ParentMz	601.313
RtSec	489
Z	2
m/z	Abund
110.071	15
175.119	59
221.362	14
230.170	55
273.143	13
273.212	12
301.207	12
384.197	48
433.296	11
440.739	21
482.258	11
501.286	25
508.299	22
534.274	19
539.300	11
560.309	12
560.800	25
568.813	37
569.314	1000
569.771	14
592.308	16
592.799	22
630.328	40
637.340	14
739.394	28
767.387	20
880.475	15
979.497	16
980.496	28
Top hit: [TMT6plex]-AAEEHLM[Oxidation]R
Match confidence: near certain
Modified residues: a TMT 6/10/11-plex tag on the N-terminus and oxidation on M7
Chemical formula: C47[13C]4H85N14[15N]O16S
Calculated mass: 1200.6124 Da
Backbone bonds with an ion: 6 of 7
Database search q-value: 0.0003
Explained peaks:
- prec-CH4SO^2, 569.314
- y_1, 175.119
- cleaved tag, 230.170
- b_5^2, 384.197
- b_4, 630.328
- a_5, 739.394
- b_3, 501.286
- y_4-CH4SO, 508.299
- prec-NH3^2, 592.799
- b_6^2, 440.739
- b_5, 767.387
- prec-H2O^2, 592.308
- imm H, 110.071
- b_6, 880.475
- y_5-CH4SO, 637.340
- b_1, 301.207
- a_1, 273.212

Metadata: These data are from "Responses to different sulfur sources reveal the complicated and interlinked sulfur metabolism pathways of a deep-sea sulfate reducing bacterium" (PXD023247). This one is from Oceanidesulfovibrio marinus. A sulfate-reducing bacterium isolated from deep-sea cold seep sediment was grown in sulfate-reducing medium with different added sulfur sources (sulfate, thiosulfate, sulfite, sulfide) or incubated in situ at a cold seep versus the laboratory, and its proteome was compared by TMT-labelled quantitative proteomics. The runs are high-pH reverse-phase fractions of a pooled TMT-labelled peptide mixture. Recorded for this sample: run type: fraction series; strain: CS1; material: cells. Digestion of the proteins employed trypsin. The instrument was Q Exactive Plus, and the fragmentation method was HCD.